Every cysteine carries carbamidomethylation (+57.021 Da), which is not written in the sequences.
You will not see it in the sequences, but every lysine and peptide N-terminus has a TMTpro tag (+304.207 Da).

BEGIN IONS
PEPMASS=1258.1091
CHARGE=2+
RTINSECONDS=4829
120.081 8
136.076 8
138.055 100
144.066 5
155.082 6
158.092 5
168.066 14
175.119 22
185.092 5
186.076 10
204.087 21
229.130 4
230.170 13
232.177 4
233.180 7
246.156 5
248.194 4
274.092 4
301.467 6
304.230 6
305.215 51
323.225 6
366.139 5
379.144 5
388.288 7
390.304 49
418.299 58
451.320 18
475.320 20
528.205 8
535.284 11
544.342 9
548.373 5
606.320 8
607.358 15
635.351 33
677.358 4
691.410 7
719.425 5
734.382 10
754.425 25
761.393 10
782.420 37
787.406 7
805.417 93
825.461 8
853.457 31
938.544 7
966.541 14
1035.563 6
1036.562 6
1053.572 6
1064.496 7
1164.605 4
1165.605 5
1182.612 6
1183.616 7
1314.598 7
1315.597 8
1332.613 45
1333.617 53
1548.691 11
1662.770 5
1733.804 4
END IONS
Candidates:
#1 IGCFALSEPGN(+0.98)GSDAGAASTTAR 0.55
#2 IGCFALSEPGNGSDAGAASTTAR via the M+1 peak 0.35
Protein match: Short-chain specific acyl-CoA dehydrogenase, mitochondrial (Acads, Q07417); Species: Mus musculus
Interpreted peaks under the best match:
y1: 175.119
y2: 246.156
y5: 535.284
y6: 606.320
y7: 677.358
y8: 734.382
y9: 805.417
y12: 1064.496
y18: 1662.770
y19: 1733.804
b1: 418.299
b2: 475.320
b3: 635.351
b4: 782.420
b5: 853.457
b6: 966.541
b7: 1053.572
b8: 1182.612
y1-17: 158.092
y2-17: 229.130
y9-18: 787.406
y15-18: 1315.597
b7-18: 1035.563
b8-18: 1164.605
a1: 390.304
a3: 607.358
a4: 754.425
a5: 825.461
a6: 938.544
int. PG: 155.082
int. CFA: 379.144
imm F: 120.081
tag ion: 305.215
b7-18 M+1: 1036.562
b8-18 M+1: 1165.605
b8 M+1: 1183.616

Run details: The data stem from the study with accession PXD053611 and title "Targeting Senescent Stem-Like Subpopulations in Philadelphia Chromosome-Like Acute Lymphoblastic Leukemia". The sample was prepared from Mus musculus. Sample conditions: run type: fraction series; material: leukemia cells from xenograft; health: CRLF2-rearranged Ph-like B-cell acute lymphoblastic leukemia; treatment: ruxolitinib in vivo; extract: TiO2 phosphopeptide enrichment; mixed channels: ruxolitinib 0, 3, 7, 28, 56 days in two xenograft models; fraction: 20. Proteolysis: trypsin. Instrument and fragmentation method: Q Exactive HF, HCD.